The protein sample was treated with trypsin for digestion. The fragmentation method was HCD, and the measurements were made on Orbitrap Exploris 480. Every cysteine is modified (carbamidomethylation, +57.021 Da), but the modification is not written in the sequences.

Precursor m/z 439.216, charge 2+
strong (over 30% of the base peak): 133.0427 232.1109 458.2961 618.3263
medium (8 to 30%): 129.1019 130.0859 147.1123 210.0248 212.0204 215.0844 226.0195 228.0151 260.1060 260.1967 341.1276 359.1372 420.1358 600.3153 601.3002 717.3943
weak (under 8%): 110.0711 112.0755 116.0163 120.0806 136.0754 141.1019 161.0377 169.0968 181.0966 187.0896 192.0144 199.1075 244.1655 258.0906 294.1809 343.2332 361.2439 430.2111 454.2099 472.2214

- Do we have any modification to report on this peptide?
  No modification to report.

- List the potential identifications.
  CVCPTLK
Estimated confidence: 99%

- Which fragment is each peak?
  - y(1)-H2O, 129.1019
- y(1)-NH3, 130.0859
- a(1), 133.0427
- y(1), 147.1123
- internal-PT-H2O, 181.0966
- internal-PT, 199.1075
- a(2), 232.1109
- internal-CP, 258.0906
- b(2), 260.1060
- y(2), 260.1967
- internal-CPT-H2O, 341.1276
- y(3)-H2O, 343.2332
- internal-CPT, 359.1372
- y(3), 361.2439
- b(3), 420.1358
- parent-H2O++, 430.2111
- y(4), 458.2961
- internal-CPTL, 472.2214
- y(5)-H2O, 600.3153
- y(5)-NH3, 601.3002
- y(5), 618.3263
- y(6), 717.3943

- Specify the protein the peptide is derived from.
  Napin-2 (P01090, Brassica napus), residues 116 to 122 (shared; other genes: 33).

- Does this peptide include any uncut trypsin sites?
  Missed cleavages: none.

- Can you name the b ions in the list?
  b2 and b3.